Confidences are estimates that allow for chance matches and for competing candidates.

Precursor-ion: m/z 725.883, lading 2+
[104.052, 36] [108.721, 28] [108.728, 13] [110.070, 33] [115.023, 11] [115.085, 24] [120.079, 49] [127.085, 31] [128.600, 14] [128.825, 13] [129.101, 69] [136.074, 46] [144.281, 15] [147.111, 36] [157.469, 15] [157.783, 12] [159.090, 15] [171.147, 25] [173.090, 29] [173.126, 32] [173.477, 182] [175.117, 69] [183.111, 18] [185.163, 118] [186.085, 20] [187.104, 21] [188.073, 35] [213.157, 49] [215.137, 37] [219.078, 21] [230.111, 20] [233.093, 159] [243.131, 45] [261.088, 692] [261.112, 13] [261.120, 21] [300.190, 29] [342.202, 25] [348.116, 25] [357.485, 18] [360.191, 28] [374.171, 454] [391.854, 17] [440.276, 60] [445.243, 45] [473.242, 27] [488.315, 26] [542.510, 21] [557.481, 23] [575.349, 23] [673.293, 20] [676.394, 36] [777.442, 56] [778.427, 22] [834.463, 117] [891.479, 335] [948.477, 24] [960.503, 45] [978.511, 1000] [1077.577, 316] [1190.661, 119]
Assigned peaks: 104.052 is M immonium | 175.117 is y(1) | 185.163 is internal-LV-CO | 187.104 is internal-VS | 213.157 is internal-LV | 215.137 is internal-EL-CO | 233.093 is a(2) | 243.131 is internal-EL | 261.088 is b(2) | 300.190 is internal-LVS | 342.202 is internal-ELV | 374.171 is b(3) | 445.243 is a(4) | 473.242 is b(4) | 488.315 is y(4) | 575.349 is y(5) | 676.394 is y(6) | 777.442 is y(7) | 834.463 is y(8) | 891.479 is y(9) | 960.503 is y(10)-H2O | 978.511 is y(10) | 1077.577 is y(11) | 1190.661 is y(12)
Suggested sequence: MELVSGGTTSTVLR
Confidence in the match: 99%
Modifications: none
Chemical formula: C60H107N17O22S
Explained intensity: 78%
Cleavages seen: 10 of 13
Order not fixed by the main ion series: M1-E2, T11-L13

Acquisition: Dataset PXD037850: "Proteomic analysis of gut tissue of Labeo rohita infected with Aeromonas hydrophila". Sample species: Labeo rohita. Sample details: material: intestine tissue; treatment: vehicle (PBS injection); time: 48 hours post infection. The proteins had been digested by trypsin. How were the spectra acquired? On Orbitrap Fusion, using HCD.